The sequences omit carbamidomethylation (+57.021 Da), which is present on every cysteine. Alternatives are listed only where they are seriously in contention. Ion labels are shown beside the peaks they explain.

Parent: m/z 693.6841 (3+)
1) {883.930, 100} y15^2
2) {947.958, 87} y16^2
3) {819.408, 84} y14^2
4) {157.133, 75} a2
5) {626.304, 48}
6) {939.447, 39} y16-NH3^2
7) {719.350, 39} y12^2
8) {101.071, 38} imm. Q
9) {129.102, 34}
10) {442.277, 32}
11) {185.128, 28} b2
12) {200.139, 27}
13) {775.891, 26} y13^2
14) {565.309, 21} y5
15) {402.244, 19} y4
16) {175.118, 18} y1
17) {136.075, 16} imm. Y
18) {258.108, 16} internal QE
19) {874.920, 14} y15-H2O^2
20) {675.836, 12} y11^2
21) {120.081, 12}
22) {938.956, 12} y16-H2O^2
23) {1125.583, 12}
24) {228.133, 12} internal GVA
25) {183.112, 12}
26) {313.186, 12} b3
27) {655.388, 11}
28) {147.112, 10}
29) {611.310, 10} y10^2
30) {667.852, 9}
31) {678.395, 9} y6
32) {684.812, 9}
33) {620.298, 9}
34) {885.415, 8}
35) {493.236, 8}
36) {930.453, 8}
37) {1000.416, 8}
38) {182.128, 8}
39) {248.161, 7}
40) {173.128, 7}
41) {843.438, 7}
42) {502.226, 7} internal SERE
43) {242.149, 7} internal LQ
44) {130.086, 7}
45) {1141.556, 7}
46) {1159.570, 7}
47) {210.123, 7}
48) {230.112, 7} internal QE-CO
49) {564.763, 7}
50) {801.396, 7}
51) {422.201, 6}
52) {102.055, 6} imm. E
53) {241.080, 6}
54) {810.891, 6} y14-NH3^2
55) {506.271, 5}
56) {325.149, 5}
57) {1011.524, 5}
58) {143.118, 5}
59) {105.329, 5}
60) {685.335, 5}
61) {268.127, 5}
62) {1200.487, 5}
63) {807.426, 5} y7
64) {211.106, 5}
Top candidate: ALQESLSEREEELYGVAR
Conf.: 99%
Mods: none
Elemental formula: C88H143N25O33
Monoisotopic mass: 2078.0280 Da
Precursor error: +1.2 ppm
Explained intensity: 65%
Bonds covered: 12 of 17
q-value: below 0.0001
Neutral mass: 2078.030 Da
Stretches of unproven order: A1-L2, R9-E11, G15-A17

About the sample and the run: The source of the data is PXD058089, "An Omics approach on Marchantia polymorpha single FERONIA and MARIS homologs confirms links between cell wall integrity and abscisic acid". The sample material stems from Marchantia polymorpha. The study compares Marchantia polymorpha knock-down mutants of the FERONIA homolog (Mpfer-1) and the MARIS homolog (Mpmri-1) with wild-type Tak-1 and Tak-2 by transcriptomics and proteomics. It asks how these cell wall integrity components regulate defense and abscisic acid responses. Sample conditions: run type: fraction series; material: thallus with rhizoids; pooled conditions: Tak-1, Tak-2, Mpfer-1, Mpmri-1; extract: strong cation exchange fractionation; fraction: SCX fraction 8. Protein cleavage by trypsin. Measured on Q Exactive Plus (HCD).